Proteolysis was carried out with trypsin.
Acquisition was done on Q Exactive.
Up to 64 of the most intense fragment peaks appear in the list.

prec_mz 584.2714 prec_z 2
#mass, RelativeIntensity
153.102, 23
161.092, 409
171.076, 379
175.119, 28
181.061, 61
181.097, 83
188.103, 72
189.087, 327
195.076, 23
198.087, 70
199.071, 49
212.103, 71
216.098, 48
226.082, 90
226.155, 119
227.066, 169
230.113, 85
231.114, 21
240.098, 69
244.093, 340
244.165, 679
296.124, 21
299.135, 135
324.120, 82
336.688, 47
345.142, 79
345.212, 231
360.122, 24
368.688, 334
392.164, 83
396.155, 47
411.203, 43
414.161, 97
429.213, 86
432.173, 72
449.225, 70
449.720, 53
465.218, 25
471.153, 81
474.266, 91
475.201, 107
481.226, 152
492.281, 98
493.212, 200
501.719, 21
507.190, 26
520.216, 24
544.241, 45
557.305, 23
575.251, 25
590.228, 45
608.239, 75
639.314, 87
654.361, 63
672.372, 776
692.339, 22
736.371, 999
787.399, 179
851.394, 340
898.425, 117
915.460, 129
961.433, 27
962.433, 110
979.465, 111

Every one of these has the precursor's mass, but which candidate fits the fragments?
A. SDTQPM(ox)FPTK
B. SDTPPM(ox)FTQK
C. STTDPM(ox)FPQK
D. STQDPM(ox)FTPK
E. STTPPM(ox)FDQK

Candidate D. b and y ion matches: 6 for A, 0 for B, 2 for C, 10 for D and 2 for E.

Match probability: 0.99
Ion assignments:
mz,ion
244.165,y_2 +PK
345.212,y_3 +T
492.281,y_4 +F
639.314,y_5 +M(ox)
736.371,y_6 +P
368.688,y_6(2+)
851.394,y_7 +D
979.465,y_8 +Q
189.087,b_2 +ST
432.173,b_4 +QD
226.155,y_2-18
474.266,y_4-18
672.372,y_6-64
336.688,y_6-64(2+)
787.399,y_7-64
915.460,y_8-64
961.433,y_8-18
962.433,y_8-17
481.226,y_8-18(2+)
171.076,b_2-18
299.135,b_3-18
414.161,b_4-18
161.092,a_2
212.103,internal TQ-18
216.098,internal QD-28
230.113,internal TQ
244.093,internal QD
345.142,internal TQD
360.122,internal DPM(ox)
392.164,internal PM(ox)F
396.155,internal M(ox)FT
493.212,internal PM(ox)FT
507.190,internal DPM(ox)F